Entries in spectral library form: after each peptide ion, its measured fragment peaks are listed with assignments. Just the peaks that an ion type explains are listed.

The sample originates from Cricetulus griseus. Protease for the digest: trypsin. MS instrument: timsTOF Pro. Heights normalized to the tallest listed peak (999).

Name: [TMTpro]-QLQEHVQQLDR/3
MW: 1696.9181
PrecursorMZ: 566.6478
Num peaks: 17
110.073 999 Imm-H
386.202 81 y3-NH3+
403.225 43 y3+
433.274 440 b1+
448.245 160 y7++
518.364 88 a2+
531.288 114 y4+
546.356 250 b2+
641.339 86 y5-H2O+
642.330 143 y5-NH3+
659.346 334 y5+
674.413 237 b3+
758.412 311 y6+
775.462 61 a4+
803.459 204 b4+
895.481 56 y7+
1024.519 49 y8+
Conf.: secure, 99%

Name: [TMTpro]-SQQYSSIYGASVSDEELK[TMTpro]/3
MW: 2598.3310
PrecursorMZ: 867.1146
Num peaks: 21
136.077 999 Imm-Y
451.320 298 y1+
520.305 95 b2+
564.406 240 y2+
648.363 339 b3+
693.445 148 y3+
811.427 316 b4+
822.490 121 y4+
880.451 69 b5-H2O+
898.457 87 b5+
937.512 228 y5+
967.482 350 b6-H2O+
985.489 298 b6+
1024.549 420 y6+
1070.579 34 a7+
1080.563 297 b7-H2O+
1098.574 217 b7+
1123.614 68 y7+
1210.649 41 y8+
1261.643 45 b8+
1318.663 43 b9+
Conf.: secure, 99%